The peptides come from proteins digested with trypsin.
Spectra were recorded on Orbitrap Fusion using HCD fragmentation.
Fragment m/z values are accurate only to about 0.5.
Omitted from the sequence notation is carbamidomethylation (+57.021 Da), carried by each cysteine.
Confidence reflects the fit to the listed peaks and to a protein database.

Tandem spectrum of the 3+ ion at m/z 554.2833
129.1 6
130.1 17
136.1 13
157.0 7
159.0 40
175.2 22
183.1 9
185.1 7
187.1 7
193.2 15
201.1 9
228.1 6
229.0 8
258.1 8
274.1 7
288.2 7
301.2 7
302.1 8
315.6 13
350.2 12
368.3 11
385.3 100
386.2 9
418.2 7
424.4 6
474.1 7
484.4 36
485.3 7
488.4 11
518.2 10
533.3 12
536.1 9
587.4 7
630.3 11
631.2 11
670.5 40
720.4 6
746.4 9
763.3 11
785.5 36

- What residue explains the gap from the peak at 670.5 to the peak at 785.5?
  Gap: 115.0 | Match: aspartate (D) | Residue mass: 115.0

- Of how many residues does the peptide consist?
  The peptide has 14 residues.

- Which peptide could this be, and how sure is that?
  * INGEYADIDWVPIR	99%

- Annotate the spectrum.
  * 175.2 = y_1
* 288.2 = y_2
* 385.3 = y_3
* 193.2 = y_3++
* 484.4 = y_4
* 670.5 = y_5
* 785.5 = y_6
* 228.1 = b_2
* 763.3 = b_7
* 368.3 = y_3-NH3
* 746.4 = b_7-NH3
* 136.1 = immonium Y
* 159.0 = immonium W
* 386.2 = y_3 iso1
* 485.3 = y_4 iso1

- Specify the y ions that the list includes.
  y1, y2, y3, y4, y5 and y6.